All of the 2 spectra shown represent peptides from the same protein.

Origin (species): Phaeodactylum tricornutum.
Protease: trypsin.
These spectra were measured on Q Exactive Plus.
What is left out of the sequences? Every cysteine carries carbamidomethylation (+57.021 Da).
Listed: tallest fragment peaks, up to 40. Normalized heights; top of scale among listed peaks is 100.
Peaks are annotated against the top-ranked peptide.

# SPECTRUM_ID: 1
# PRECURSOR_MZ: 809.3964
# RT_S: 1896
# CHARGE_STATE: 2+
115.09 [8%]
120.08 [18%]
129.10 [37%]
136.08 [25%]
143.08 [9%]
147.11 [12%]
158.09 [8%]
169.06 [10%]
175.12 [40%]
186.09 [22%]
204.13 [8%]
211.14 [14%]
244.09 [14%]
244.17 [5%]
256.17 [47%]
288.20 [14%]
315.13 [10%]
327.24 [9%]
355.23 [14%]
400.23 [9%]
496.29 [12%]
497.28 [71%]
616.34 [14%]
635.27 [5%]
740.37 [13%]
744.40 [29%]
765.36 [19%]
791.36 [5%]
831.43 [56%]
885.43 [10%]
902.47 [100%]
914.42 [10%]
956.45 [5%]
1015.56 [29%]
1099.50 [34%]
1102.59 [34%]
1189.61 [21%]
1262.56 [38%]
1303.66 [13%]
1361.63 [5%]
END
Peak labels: 175.12: y1 +R, 288.20: y2 +L, 616.34: y5 +AQE, 744.40: y7 +GA, 831.43: y8 +S, 902.47: y9 +A, 1015.56: y10 +I, 1102.59: y11 +S, 1189.61: y12 +S, 1303.66: y13 +N, 186.09: b2 +AN, 315.13: b3 +E, 765.36: y15-NH3++, 169.06: b2-NH3, 158.09: a2, 115.09: int(AA-CO), 143.08: int(AA), 244.09: int(NE)
Candidate: ANENSSIASGAAQELR (99%)

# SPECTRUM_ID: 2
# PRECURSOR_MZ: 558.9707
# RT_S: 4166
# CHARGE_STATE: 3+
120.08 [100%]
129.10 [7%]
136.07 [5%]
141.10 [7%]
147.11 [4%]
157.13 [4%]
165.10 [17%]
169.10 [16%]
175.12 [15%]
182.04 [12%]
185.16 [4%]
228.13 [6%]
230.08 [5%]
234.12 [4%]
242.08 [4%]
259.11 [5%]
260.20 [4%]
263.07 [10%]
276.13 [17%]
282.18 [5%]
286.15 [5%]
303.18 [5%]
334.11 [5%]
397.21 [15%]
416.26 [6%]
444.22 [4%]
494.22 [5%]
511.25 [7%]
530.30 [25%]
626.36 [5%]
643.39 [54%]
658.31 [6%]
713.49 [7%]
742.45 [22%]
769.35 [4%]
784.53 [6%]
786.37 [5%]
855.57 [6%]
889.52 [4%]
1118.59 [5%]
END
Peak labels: 175.12: y1 +R, 303.18: y2 +Q, 416.26: y3 +L, 530.30: y4 +N, 643.39: y5 +L, 742.45: y6 +V, 889.52: y7 +F, 1118.59: y9 +DN, 276.13: b2 +FQ, 444.22: b4 +PA, 786.37: b7 +IDN, 286.15: y2-NH3, 626.36: y5-NH3, 259.11: b2-NH3, 769.35: b7-NH3, 141.10: int(PA-CO), 169.10: int(PA), 228.13: int(LN), 230.08: int(DN), 282.18: int(PAI), 397.21: int(PAID), 511.25: int(PAIDN), 658.31: int(PAIDNF), 120.08: Imm-F
Candidate: FQPAIDNFVLNLQR (99%)

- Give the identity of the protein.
  Proline dehydrogenase (PTTT1_LOCUS7017, A0A8J9RZQ4).

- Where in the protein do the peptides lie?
  FQPAIDNFVLNLQR (300-313), ANENSSIASGAAQELR (484-499).

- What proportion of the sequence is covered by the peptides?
  6% coverage, from 30 of 509 residues.